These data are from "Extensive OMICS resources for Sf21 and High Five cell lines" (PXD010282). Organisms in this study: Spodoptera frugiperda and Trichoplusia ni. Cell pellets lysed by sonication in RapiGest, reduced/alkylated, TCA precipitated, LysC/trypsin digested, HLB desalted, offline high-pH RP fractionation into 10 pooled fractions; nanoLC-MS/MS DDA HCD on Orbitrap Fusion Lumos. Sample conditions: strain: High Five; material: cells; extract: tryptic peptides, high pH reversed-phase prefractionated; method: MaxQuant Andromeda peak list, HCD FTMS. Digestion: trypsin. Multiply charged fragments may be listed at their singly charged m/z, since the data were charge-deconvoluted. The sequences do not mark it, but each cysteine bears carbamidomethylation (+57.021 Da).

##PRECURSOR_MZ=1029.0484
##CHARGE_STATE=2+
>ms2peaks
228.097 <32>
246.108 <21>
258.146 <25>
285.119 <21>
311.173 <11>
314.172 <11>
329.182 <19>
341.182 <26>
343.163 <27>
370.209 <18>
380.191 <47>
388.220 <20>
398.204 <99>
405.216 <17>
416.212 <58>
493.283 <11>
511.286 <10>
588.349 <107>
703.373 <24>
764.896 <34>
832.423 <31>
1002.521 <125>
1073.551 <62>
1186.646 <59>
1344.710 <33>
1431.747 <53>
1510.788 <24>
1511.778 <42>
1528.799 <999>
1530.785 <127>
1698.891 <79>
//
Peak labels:
588.349 y6
703.373 y7
832.423 y8
1002.521 y10
1073.551 y11
1186.646 y12
1344.710 y14
1431.747 y15
1528.799 y16
764.896 y16^2+
1698.891 y18
246.108 b3
416.212 b5
1510.788 y16-H2O
1511.778 y16-NH3
228.097 b3-H2O
341.182 b4-H2O
398.204 b5-H2O
511.286 b6-H2O
388.220 a5
258.146 int. SIG
329.182 int. ASIG
343.163 int. PSGT
Proposed sequence: SASIGIPSGTLAGLEDTAGALR
Match probability: 0.99
Other contenders: -
Modifications: none | Elemental formula: C87H149N25O32 | Monoisotopic mass: 2056.0800 Da | Cleavages seen: 12 of 21 | Protein match: KAT8 regulatory NSL complex subunit 1 (LOC113505753, A0A7E5WU47) | Species: Trichoplusia ni | Stretches of unproven order: S1-S3, G9-T10, G13-L14, T17-R22